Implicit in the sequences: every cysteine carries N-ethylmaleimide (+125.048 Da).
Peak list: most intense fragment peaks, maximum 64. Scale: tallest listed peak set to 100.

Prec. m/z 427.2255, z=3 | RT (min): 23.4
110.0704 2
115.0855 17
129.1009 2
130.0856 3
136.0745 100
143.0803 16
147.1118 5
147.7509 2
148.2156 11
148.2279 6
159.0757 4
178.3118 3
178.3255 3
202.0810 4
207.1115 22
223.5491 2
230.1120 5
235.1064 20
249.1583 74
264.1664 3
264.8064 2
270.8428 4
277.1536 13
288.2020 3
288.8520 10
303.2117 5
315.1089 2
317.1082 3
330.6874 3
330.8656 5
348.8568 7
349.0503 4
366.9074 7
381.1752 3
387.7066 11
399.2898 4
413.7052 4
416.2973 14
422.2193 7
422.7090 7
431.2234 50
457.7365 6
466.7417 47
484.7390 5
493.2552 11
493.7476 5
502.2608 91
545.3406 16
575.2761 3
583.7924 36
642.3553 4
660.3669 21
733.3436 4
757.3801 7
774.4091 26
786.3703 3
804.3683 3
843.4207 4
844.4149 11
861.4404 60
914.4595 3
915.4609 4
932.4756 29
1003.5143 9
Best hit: LYAASNDEIRK (0.99)
Molecular formula: C55H90N16O19
Error: -1.7 ppm
Intensity explained: 88%
Bonds covered: 10 of 10
Fragment ions:
| m/z | ion |
|---|---|
| 115.0855 | internal AA-28 |
| 129.1009 | y1-18 |
| 130.0856 | y1-17 |
| 136.0745 | immonium Y |
| 143.0803 | internal AA |
| 147.1118 | y1 |
| 159.0757 | internal AS |
| 202.0810 | internal SN |
| 207.1115 | internal YA-28 |
| 230.1120 | internal AAS |
| 235.1064 | internal YA |
| 249.1583 | a2 |
| 264.1664 | y4-18^2+ |
| 277.1536 | b2 |
| 303.2117 | y2 |
| 317.1082 | internal SND |
| 330.6874 | y5^2+ |
| 387.7066 | y6^2+ |
| 416.2973 | y3 |
| 422.2193 | y7-18^2+ |
| 422.7090 | y7-17^2+ |
| 431.2234 | y7^2+ |
| 457.7365 | y8-18^2+ |
| 466.7417 | y8^2+ |
| 493.2552 | y9-18^2+ |
| 493.7476 | y9-17^2+ |
| 502.2608 | y9^2+ |
| 545.3406 | y4 |
| 575.2761 | y10-17^2+ |
| 583.7924 | y10^2+ |
| 642.3553 | y5-18 |
| 660.3669 | y5 |
| 757.3801 | y6-17 |
| 774.4091 | y6 |
| 844.4149 | y7-17 |
| 861.4404 | y7 |
| 914.4595 | y8-18 |
| 932.4756 | y8 |
| 1003.5143 | y9 |

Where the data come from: The study's record names Yarrowia lipolytica and Rhodotorula toruloides. Sample details: strain: IFO0880; material: cells; method: label-free data-dependent acquisition, Orbitrap Fusion Lumos. Proteins were digested with trypsin. The spectra were recorded with HCD fragmentation.